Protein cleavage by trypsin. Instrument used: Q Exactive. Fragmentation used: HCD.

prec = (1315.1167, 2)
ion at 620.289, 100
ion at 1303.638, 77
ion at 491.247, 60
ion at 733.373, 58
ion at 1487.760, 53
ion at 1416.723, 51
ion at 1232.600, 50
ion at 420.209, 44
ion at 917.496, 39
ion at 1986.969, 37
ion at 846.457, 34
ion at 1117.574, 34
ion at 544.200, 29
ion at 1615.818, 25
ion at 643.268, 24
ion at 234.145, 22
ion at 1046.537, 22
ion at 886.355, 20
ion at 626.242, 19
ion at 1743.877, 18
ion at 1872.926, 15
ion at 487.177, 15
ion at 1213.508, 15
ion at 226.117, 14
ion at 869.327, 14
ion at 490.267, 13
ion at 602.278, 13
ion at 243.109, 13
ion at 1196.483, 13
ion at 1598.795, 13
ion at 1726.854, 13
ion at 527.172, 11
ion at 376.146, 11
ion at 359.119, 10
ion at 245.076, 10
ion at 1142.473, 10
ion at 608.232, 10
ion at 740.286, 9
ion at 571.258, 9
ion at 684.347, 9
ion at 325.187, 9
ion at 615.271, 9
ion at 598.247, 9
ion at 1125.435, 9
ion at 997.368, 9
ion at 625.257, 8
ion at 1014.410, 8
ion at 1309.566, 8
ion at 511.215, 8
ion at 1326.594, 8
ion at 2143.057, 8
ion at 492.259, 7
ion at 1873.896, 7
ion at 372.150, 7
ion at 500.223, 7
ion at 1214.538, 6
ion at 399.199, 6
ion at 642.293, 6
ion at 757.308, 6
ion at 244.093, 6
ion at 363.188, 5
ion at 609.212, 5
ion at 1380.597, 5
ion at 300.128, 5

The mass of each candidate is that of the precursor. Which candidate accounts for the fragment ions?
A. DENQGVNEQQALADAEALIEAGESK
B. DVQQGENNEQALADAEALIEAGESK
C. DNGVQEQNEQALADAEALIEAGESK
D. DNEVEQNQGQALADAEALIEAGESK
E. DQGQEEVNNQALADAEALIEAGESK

A
Matched b and y ions stand at 30 for A, 19 for B, 21 for C, 20 for D and 20 for E.

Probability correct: 0.99
Peak labels:
ion	m/z
y2+	234.15
internal-NQ	243.11
internal-EN	244.09
b2+	245.08
internal-NQG	300.13
b3+	359.12
y3+	363.19
internal-ENQ	372.15
internal-NQGV	399.20
y4+	420.21
b4+	487.18
y5+	491.25
b5-NH3+	527.17
b5+	544.20
y6-H2O+	602.28
a6+	615.27
y6+	620.29
b6-H2O+	625.26
b6-NH3+	626.24
b6+	643.27
y7+	733.37
b7-NH3+	740.29
b7+	757.31
y8+	846.46
b8-NH3+	869.33
b8+	886.36
y9+	917.50
b9+	1014.41
y10+	1046.54
y11+	1117.57
b10-NH3+	1125.44
b10+	1142.47
b11-NH3+	1196.48
b11+	1213.51
y12+	1232.60
y13+	1303.64
b12-NH3+	1309.57
b12+	1326.59
b13-NH3+	1380.60
y14+	1416.72
y15+	1487.76
y16-NH3+	1598.80
y16+	1615.82
y17-NH3+	1726.85
y17+	1743.88
y18+	1872.93
y19+	1986.97
y21+	2143.06